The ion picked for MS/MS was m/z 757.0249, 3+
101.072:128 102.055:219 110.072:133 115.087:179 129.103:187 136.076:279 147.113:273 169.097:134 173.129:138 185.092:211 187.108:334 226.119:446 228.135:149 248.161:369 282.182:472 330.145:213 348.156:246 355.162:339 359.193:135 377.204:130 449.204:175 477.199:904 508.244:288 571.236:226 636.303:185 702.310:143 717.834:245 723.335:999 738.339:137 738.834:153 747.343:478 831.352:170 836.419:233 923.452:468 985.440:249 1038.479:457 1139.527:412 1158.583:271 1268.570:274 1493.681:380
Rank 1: VSIPSYEPQETDSLSQMETK (prob. 99%)
Modifications: none | Calculated mass: 2268.0468 Da | Share of listed intensity explained: 87% | Bond coverage: 14 of 19 | Source protein: Periplakin (PPL, O60437) | Location: 747-766 | Precursor neutral mass: 2268.053 Da | Order not shown by the fragments: V1-S2, P4-E7, P8-Q9
Identified fragments: y1 (147.113); y2 (248.161); y3 (377.204); y4 (508.244); y5 (636.303); y6 (723.335); y7 (836.419); y8 (923.452); y9 (1038.479); y10 (1139.527); y11 (1268.570); y13 (1493.681); y13 2+ (747.343); y17 2+ (985.440); b2 (187.108); y1-H2O (129.103); y3-H2O (359.193); y13-H2O 2+ (738.339); y13-NH3 2+ (738.834); b2-H2O (169.097); b3-H2O (282.182); int(PS) (185.092); int(PQ) (226.119); int(PSY-H2O) (330.145); int(PSY) (348.156); int(EPQ) (355.162); int(PSYE) (477.199); int(PQETD) (571.236); int(PSYEPQ) (702.310); immonium Q (101.072); immonium E (102.055); immonium Y (136.076)

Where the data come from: Sample organism: Homo sapiens. Conditions of this sample: material: saliva; clinical group: healthy; fraction: 3. Which fragmentation method? HCD.